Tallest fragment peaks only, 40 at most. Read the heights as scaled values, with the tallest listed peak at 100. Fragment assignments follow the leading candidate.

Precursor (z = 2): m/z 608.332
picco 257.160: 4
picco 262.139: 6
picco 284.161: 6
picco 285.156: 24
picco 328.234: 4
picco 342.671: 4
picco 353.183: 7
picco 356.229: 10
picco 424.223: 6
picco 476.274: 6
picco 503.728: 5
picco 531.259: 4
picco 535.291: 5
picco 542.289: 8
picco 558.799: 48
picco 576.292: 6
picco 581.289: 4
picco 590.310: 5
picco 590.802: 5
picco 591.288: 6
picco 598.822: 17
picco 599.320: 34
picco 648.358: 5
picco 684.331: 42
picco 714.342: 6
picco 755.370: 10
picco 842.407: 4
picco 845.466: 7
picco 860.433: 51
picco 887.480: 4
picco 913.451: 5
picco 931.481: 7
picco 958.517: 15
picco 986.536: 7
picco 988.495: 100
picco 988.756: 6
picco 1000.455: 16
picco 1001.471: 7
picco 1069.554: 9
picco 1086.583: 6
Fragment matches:
262.139	y2
476.274	y4
648.358	y6
860.433	y8
931.481	y9
988.495	y10
558.799	y11(2+)
356.229	b4
1069.554	b11
328.234	a4
599.320	parent-H2O(2+)
257.160	int KGA
Assignment: VKGAPDTATLDK (99%)
Mods: none | Formula: C52H90N14O19 | Bond coverage: 8 of 11 | Species: Myxococcus xanthus | Neutral mass: 1214.649 Da

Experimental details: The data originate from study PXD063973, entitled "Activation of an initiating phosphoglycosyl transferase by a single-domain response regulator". This one is from Myxococcus xanthus DK 1622. Digestion protease: trypsin. Fragmentation was carried out by HCD, with Orbitrap Exploris 480 as the instrument.